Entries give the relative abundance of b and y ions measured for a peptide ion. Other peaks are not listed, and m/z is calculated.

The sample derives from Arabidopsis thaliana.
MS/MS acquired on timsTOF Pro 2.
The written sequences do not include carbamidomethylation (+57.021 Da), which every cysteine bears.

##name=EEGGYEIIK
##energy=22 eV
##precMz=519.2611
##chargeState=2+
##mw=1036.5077
质荷比 | 相对强度 [%] | 归属
373.281 | 100 | y3
502.324 | 70 | y4
665.387 | 98 | y5
722.408 | 97 | y6
779.430 | 86 | y7
908.472 | 58 | y8

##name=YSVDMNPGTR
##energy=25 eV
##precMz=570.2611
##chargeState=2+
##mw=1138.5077
质荷比 | 相对强度 [%] | 归属
430.241 | 100 | y4
465.198 | 39 | b4
544.284 | 40 | y5
675.324 | 68 | y6
710.281 | 58 | b6
790.351 | 48 | y7
889.420 | 48 | y8
965.403 | 41 | b9
976.452 | 32 | y9

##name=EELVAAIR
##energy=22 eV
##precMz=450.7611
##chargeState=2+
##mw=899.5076
质荷比 | 相对强度 [%] | 归属
259.092 | 24 | b2
288.203 | 54 | y2
359.240 | 63 | y3
430.277 | 100 | y4
529.346 | 15 | y5
642.430 | 45 | y6
771.472 | 31 | y7

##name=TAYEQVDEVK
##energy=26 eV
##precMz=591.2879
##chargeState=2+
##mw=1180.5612
质荷比 | 相对强度 [%] | 归属
465.198 | 90 | b4
490.251 | 78 | y4
589.319 | 90 | y5
593.257 | 99 | b5
692.325 | 28 | b6
717.378 | 100 | y6
846.420 | 39 | y7
936.395 | 39 | b8
1009.484 | 88 | y8

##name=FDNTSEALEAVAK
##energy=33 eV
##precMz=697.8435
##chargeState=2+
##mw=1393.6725
质荷比 | 相对强度 [%] | 归属
377.146 | 100 | b3
388.255 | 72 | y4
478.193 | 44 | b4
517.298 | 77 | y5
565.225 | 41 | b5
630.382 | 37 | y6
701.419 | 34 | y7
765.305 | 29 | b7
830.462 | 68 | y8
917.494 | 6 | y9
1007.432 | 47 | b9
1018.542 | 56 | y10
1132.584 | 39 | y11
1247.611 | 26 | y12
1248.574 | 66 | b12